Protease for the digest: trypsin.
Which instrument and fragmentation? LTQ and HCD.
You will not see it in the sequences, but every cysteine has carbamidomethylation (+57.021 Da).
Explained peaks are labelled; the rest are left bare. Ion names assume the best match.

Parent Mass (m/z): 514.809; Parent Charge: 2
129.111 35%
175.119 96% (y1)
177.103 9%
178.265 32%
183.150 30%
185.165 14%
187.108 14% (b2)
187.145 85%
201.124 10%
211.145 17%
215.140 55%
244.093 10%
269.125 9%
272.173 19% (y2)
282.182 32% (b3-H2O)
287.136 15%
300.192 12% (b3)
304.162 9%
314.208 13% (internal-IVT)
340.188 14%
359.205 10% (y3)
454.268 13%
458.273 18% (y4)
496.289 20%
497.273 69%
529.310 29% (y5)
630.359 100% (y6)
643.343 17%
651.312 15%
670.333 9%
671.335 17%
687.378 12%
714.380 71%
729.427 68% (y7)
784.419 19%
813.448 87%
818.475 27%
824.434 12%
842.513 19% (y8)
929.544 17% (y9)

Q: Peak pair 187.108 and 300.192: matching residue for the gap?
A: The difference is 113.084, which corresponds to leucine or isoleucine (L/I), residue mass 113.084.

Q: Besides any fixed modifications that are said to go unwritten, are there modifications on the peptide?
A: None.

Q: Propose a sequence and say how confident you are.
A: VSIVTAVSPR
Confidence in the match: 99%

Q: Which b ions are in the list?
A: b2 and b3.

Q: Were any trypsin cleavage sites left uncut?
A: None present.

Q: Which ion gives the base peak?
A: m/z 630.359 = y6; the last 6 residues (TAVSPR), charge 1+.